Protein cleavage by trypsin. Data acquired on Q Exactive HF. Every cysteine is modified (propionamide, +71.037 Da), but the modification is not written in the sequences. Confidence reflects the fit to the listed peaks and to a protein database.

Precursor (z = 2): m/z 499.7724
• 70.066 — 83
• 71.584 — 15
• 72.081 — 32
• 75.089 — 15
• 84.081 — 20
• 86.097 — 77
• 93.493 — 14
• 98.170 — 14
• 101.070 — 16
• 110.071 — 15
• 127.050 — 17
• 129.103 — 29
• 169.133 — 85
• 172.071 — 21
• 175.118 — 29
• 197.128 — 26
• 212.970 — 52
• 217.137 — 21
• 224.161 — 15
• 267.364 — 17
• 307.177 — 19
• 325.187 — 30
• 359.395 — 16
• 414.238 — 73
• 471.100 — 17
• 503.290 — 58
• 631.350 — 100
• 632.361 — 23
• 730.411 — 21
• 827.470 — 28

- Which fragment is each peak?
  70.066 imm. P, 72.081 imm. V, 86.097 imm. L/I, 101.070 imm. Q, 169.133 internal PV-CO, 172.071 b2, 175.118 y1, 197.128 internal PV, 307.177 y6-H2O(2+), 325.187 internal PVQ, 414.238 y8(2+), 503.290 y5, 631.350 y6, 730.411 y7, 827.470 y8

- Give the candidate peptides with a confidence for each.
  GNPVQGLASR [99%]